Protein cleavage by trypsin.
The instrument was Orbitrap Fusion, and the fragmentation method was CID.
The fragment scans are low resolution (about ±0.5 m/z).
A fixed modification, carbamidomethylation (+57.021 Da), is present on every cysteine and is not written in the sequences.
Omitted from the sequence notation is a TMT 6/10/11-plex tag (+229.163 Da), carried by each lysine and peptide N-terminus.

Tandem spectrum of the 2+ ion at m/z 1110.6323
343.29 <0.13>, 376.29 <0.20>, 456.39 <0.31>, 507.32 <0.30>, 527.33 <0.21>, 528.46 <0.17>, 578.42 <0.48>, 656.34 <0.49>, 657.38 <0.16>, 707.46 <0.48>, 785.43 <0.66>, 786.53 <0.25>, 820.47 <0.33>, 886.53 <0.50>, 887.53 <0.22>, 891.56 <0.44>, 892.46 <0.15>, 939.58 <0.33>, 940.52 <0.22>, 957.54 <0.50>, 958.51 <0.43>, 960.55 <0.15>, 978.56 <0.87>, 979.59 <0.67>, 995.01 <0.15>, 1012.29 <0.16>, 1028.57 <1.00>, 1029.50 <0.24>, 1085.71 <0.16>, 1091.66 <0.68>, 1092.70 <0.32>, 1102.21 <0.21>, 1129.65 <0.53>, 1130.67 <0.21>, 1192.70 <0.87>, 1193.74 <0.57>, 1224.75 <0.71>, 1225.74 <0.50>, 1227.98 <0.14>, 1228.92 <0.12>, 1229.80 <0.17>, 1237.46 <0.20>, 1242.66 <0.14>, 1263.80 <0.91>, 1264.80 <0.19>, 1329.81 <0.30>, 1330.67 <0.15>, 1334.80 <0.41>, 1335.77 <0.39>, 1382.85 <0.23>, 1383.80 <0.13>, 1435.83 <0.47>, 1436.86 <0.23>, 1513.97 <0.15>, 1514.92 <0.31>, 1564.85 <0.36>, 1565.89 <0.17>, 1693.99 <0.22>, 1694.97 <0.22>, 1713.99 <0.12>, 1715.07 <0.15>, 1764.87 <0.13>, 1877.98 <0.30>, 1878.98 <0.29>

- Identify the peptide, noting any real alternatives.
  LLAEETAATISAIEAMK
Estimated probability: 0.99

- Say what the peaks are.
  343.29  b1
376.29  y1
456.39  b2
507.32  y2
527.33  b3
578.42  y3
656.34  b4
657.38  b4+i
707.46  y4
785.43  b5
786.53  b5+i
820.47  y5
886.53  b6
887.53  b6+i
891.56  y6
892.46  y6+i
939.58  b7-18 or y16^2
957.54  b7
960.55  y7-18
978.56  y7
979.59  y7+i
1028.57  b8
1029.50  b8+i
1091.66  y8
1092.70  y8+i
1129.65  b9
1130.67  b9+i
1192.70  y9
1193.74  y9+i
1224.75  b10-18
1225.74  b10-18+i
1242.66  b10
1263.80  y10
1264.80  y10+i
1329.81  b11
1330.67  b11+i
1334.80  y11
1335.77  y11+i
1382.85  b12-18
1383.80  b12-18+i
1435.83  y12
1436.86  y12+i
1513.97  b13
1564.85  y13
1565.89  y13+i
1693.99  y14
1694.97  y14+i
1713.99  b15
1715.07  b15+i
1764.87  y15
1877.98  y16
1878.98  y16+i

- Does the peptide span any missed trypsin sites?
  Count: 0.